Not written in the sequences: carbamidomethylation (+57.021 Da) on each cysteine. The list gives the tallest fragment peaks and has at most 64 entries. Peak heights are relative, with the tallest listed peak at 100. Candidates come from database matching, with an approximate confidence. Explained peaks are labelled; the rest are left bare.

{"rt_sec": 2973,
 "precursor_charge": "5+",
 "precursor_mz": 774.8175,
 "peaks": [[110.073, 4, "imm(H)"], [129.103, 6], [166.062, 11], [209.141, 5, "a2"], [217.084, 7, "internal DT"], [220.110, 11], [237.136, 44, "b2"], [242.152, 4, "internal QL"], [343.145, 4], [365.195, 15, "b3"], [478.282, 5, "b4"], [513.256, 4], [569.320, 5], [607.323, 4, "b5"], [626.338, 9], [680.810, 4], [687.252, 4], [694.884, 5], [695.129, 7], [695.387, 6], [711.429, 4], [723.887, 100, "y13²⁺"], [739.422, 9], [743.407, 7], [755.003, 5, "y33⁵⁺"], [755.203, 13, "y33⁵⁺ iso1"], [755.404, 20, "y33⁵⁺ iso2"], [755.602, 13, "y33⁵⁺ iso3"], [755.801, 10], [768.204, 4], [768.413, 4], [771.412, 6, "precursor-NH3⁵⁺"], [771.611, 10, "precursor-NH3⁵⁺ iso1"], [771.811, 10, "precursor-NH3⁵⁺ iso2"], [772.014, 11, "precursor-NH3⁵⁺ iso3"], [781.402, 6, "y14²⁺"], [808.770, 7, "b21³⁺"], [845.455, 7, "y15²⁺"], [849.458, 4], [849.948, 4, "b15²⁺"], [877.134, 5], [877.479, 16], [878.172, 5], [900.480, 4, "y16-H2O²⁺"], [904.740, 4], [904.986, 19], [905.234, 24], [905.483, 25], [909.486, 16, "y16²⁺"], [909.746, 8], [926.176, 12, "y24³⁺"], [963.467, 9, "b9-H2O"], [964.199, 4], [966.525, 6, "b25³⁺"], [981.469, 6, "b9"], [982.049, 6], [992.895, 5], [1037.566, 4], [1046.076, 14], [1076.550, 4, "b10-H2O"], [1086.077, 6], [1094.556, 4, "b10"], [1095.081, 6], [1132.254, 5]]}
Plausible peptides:
1. VHQLEDTASIFSLKEIQLQKDPGYRGLAFQQPGR [fairly high, 90%]
PTMs: none
Elemental formula: C173H273N49O52
Theoretical neutral mass: 3869.0224 Da
Protein: Cyclin-dependent kinase 18 (CDK18, Q07002)
Taxon: Homo sapiens

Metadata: Source organism: Homo sapiens. Proteins were subjected to digestion with trypsin. Fragmentation used: HCD.